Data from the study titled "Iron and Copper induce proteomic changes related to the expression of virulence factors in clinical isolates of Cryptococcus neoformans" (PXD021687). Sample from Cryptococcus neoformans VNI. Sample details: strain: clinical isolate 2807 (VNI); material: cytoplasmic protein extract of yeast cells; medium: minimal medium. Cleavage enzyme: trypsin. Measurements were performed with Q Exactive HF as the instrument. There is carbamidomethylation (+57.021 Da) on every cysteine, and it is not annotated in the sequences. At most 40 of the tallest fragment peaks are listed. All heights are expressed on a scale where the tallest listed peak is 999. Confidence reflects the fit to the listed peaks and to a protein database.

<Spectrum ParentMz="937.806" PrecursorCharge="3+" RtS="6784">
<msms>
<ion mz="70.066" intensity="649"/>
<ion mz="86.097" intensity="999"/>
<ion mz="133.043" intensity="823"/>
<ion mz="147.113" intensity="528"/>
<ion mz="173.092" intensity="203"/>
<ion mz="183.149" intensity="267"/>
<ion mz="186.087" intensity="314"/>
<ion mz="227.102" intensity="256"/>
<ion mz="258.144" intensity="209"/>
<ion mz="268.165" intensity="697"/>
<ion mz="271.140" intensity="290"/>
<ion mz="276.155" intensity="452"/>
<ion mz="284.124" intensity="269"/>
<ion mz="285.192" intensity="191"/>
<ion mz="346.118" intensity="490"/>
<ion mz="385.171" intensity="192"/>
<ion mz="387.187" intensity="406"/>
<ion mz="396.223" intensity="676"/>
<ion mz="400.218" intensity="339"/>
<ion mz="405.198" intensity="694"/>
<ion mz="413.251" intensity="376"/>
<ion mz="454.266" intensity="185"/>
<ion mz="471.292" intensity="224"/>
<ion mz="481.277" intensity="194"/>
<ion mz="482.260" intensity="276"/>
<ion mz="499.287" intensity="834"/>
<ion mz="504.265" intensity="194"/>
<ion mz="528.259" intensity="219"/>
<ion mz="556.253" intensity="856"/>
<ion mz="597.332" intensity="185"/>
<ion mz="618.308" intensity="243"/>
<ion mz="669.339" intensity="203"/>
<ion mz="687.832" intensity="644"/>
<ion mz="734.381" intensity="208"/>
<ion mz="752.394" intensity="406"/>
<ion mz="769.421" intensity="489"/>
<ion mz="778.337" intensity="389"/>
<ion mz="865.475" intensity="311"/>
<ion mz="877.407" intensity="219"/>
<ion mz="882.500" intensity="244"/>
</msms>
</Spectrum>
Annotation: 70.066 = immonium P, 86.097 = immonium L/I, 133.043 = immonium C(cam), 147.113 = y1, 173.092 = b2, 186.087 = internal GQ, 227.102 = internal PE, 258.144 = y2-H2O, 268.165 = b3-H2O, 271.140 = internal NVG, 276.155 = y2, 284.124 = internal PEG, 346.118 = internal GQC, 385.171 = internal PEGT, 387.187 = y3-H2O, 396.223 = internal PIGQ, 400.218 = b4, 405.198 = y3, 471.292 = a5, 481.277 = b5-H2O, 482.260 = b5-NH3, 499.287 = b5, 504.265 = y4, 556.253 = internal PIGQC, 618.308 = y5, 687.832 = y12²⁺, 752.394 = b8-NH3, 769.421 = b8, 778.337 = y6, 865.475 = b9-NH3, 877.407 = y7, 882.500 = b9
Interpretation: ATLNVGNVLPIGQCPEGTIVCNVEEK - very high, 99%
Calculated mass: 2810.3943 Da | Matched intensity: 88% | Backbone bonds with an ion: 13 of 25 | Protein: Large subunit ribosomal protein L8 (CNAG_05232, J9VJ71) | Position in protein: 93-118 | Protein's organism: Cryptococcus neoformans | Observed mass: 2810.396 Da | Residues whose order the peaks leave open: A1-T2, L3-N4, G6-V8, P10-C14, P15-I19